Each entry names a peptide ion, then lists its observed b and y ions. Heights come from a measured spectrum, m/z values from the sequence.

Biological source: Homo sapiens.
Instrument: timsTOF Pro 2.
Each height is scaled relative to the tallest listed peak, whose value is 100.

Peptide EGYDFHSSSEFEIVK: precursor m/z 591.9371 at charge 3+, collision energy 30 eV
359.27   38 y3
488.31   33 y4
581.79   40 y10++
635.38   71 y5
712.84   58 y12++
764.42   14 y6
794.37   61 y13++
822.88   18 y14++
851.45   100 y7
938.48   46 y8
1025.52   15 y9
1139.43   72 b10
1162.57   74 y10
1286.50   14 b11

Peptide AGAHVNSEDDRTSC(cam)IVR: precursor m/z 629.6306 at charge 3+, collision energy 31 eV
337.16   81 b4
436.23   77 b5
446.25   62 y7++
503.76   100 y8++
547.30   46 y4
625.79   68 y10++
634.33   49 y5
726.33   61 y12++
735.38   46 y6
766.35   29 b8
775.86   17 y13++
881.37   30 b9

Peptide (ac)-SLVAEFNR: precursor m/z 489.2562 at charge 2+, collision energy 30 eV
243.13   12 b2
542.28   22 b5
565.27   100 y4
636.31   89 y5
848.46   28 y7

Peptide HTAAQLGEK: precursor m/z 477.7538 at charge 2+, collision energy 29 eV
239.11   82 b2
310.15   39 b3
333.18   56 y3
381.19   23 b4
446.26   58 y4
509.25   82 b5
622.33   40 b6
645.36   59 y6
716.39   35 y7
808.39   11 b8
817.44   100 y8

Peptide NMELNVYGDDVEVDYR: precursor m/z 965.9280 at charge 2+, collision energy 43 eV
246.09   52 b2
338.18   32 y2
375.13   51 b3
453.21   41 y3
488.22   29 b4
552.28   13 y4
602.26   27 b5
701.33   68 b6
895.42   28 y7
1010.44   65 y8
1067.46   14 y9
1230.53   30 y10
1329.60   100 y11
1556.72   13 y13

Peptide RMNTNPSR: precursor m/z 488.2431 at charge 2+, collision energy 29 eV
473.25   26 y4
503.24   26 b4
574.29   100 y5
617.28   53 b5
688.34   67 y6
819.38   86 y7

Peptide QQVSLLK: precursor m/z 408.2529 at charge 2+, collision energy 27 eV
260.20   67 y2
356.19   62 b3
373.28   73 y3
460.31   90 y4
559.38   100 y5
687.44   35 y6

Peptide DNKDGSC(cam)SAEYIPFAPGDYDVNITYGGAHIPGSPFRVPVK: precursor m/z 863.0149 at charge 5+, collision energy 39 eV
530.22   92 b5
532.70   51 b10++
542.32   100 y10++
614.23   42 b11++
617.25   42 b6
719.30   15 b13++
841.46   13 y16++
842.52   67 y7
891.99   76 y17++
935.35   11 b9
948.53   70 y18++
1005.55   25 y19++
1064.39   48 b10
1083.63   14 y10
1112.60   61 y21++
1151.48   61 b21++
1194.13   23 y22++
1227.46   30 b11
1251.64   24 y23++
1280.15   43 y24++
1328.68   27 y25++
1333.77   29 y12
1340.54   12 b12
1364.20   11 y26++

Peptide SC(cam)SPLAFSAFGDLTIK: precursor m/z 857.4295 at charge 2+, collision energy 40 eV
248.07   43 b2
260.20   33 y2
335.10   22 b3
361.24   33 y3
432.15   21 b4
474.33   24 y4
545.24   60 b5
589.36   45 y5
616.28   78 b6
646.38   22 y6
763.34   21 b7
793.45   58 y7
864.48   10 y8
951.51   58 y9
1068.48   23 b10
1098.58   100 y10
1169.62   23 y11
1282.70   23 y12
1353.61   10 b13
1379.76   81 y13
1466.79   12 y14